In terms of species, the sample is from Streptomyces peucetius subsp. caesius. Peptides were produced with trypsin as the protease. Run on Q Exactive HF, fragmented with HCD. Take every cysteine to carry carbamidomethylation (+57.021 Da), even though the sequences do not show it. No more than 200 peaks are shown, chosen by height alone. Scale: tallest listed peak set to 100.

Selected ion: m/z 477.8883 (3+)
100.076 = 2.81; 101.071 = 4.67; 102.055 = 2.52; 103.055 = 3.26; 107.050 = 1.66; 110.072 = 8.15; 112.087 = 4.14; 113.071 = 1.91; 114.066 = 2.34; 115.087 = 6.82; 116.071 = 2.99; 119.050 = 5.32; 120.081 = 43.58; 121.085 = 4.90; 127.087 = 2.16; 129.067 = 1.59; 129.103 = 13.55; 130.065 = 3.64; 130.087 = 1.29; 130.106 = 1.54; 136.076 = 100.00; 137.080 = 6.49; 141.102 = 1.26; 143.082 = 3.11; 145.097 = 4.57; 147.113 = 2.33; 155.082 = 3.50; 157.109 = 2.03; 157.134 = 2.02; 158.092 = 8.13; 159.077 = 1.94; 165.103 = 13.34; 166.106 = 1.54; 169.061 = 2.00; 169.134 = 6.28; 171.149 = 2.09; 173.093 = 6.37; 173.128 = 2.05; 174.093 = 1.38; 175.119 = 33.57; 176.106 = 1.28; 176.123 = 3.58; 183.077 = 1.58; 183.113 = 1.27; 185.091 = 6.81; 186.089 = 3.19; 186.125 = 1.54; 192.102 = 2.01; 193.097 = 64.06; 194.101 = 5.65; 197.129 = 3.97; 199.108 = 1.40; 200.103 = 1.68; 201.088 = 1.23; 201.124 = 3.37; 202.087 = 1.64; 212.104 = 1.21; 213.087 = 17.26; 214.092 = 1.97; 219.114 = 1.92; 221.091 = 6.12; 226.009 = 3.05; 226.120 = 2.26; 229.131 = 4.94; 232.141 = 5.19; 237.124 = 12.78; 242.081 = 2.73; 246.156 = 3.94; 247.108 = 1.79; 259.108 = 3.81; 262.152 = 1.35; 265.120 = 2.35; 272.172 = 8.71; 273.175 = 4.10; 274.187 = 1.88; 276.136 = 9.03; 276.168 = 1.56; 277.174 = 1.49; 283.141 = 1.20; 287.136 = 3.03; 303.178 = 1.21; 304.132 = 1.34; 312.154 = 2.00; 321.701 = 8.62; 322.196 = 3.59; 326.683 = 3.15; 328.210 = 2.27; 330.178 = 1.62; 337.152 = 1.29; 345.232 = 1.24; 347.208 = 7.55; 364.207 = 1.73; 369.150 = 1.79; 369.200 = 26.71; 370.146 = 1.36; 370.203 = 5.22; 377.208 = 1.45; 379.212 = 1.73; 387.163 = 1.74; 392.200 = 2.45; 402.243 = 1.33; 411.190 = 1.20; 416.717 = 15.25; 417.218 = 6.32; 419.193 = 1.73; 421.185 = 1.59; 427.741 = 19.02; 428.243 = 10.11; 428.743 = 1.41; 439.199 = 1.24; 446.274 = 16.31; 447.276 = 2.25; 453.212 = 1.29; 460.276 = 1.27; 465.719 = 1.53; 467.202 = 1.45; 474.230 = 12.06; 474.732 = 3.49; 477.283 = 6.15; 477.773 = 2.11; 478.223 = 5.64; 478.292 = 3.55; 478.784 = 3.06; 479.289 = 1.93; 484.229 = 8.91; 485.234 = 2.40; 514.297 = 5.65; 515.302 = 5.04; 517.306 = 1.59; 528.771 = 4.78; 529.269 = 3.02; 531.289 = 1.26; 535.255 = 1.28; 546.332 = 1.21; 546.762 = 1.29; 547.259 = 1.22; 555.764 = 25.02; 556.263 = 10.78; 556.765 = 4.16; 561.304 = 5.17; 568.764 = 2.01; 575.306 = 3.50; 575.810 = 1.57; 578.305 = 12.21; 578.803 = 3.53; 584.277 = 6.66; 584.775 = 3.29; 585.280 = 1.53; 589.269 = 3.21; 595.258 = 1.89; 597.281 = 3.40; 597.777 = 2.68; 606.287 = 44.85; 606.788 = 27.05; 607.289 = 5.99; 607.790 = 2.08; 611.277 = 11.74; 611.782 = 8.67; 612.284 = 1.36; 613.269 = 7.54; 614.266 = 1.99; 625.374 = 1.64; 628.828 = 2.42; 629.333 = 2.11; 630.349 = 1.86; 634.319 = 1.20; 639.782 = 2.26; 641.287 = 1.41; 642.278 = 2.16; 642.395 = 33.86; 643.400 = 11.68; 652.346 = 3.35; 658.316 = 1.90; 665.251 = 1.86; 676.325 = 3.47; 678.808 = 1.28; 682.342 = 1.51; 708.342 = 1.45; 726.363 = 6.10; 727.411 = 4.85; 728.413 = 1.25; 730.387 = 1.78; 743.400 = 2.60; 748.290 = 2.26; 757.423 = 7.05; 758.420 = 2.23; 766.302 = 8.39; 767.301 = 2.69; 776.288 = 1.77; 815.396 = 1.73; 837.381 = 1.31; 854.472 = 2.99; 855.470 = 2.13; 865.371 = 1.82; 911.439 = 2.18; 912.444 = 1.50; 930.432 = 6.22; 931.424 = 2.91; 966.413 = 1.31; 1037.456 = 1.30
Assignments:
175.119 y1
246.156 y2
347.208 y3
446.274 y4
561.304 y5
676.325 y6
416.717 y7^2
474.230 y8^2
555.764 y9^2
606.287 y10^2
221.091 b2
157.109 y1-H2O
158.092 y1-NH3
229.131 y2-NH3
330.178 y3-NH3
165.103 y3-H2O^2
658.316 y6-H2O
815.396 y7-NH3
930.432 y8-NH3
465.719 y8-NH3^2
546.762 y9-H2O^2
597.281 y10-H2O^2
678.808 y11-H2O^2
304.132 b3-H2O
193.097 a2
145.097 int. TA-CO
155.082 int. TA-H2O
173.093 int. TA
173.128 int. VT-CO
183.113 int. VT-H2O
201.124 int. VT
237.124 int. YT-CO
247.108 int. YT-H2O
265.120 int. YT
387.163 int. DRD
112.087 imm(R-NH3)
136.076 imm(Y)
137.080 imm(Y) 13C
176.123 y1 13C
194.101 a2 13C
417.218 y7^2 13C
447.276 y4 13C
474.732 y8^2 13C
547.259 y9-H2O^2 13C
556.263 y9^2 13C
556.765 y9^2 13C2
597.777 y10-H2O^2 13C
606.788 y10^2 13C
607.289 y10^2 13C2
607.790 y10^2 13C3
Plausible peptides:
* GYTYDRDDVTAR (confidence 99%)
Mods: none
Formula: C60H90N18O23
Theoretical neutral mass: 1430.6426 Da
Precursor mass error: +0.3 ppm
Bonds covered: 10 of 11
Protein: Proteasome subunit alpha (prcA, A0ABY6I2K3)
Location: 86-97
Neutral mass: 1430.643 Da
Residues whose order the peaks leave open: G1-Y2
Apparently also in the isolation window: VPDPERLK, charge 2, m/z 477.28; its peaks: y1 147.113, b2 197.129, b3 312.154, y5 642.395, y6 757.423, y7 854.472